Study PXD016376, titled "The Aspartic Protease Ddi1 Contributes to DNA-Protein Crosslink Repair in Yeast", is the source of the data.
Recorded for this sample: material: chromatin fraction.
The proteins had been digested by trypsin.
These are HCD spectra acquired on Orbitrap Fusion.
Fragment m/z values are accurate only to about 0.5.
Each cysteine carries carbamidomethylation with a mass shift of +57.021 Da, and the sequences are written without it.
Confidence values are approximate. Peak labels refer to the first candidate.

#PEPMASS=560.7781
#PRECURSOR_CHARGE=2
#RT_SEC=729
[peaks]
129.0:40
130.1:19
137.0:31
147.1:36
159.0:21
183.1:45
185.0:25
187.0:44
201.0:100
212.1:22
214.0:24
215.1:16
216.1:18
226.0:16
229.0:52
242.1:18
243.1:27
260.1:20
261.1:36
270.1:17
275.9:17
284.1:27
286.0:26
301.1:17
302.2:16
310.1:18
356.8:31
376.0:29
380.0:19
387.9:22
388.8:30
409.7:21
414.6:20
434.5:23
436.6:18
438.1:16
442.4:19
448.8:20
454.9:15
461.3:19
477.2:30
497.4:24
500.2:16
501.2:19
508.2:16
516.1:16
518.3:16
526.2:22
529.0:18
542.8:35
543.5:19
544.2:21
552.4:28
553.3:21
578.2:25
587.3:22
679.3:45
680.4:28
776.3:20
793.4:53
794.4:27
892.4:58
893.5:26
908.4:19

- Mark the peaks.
  129.0 [y1-H2O] | 147.1 [y1] | 201.0 [a2] | 229.0 [b2] | 243.1 [y2-H2O] | 261.1 [y2] | 310.1 [b3-H2O] | 376.0 [y3] | 477.2 [y4] | 526.2 [b5-NH3] | 578.2 [y5] | 679.3 [y6] | 776.3 [y7-NH3] | 793.4 [y7] | 794.4 [y7 isotope] | 892.4 [y8] | 893.5 [y8 isotope]

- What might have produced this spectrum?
  EVVNTTTDNK [0.99]

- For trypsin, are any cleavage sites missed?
  Zero missed sites.

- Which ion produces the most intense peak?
  The peak at m/z 201.0 is assigned to a2, which represents the first 2 residues (EV), charge 1+, minus CO.

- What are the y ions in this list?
  y1, y2, y3, y4, y5, y6, y7 and y8.

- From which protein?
  Periodic tryptophan protein 2 (PWP2, P25635), residues 834 to 843.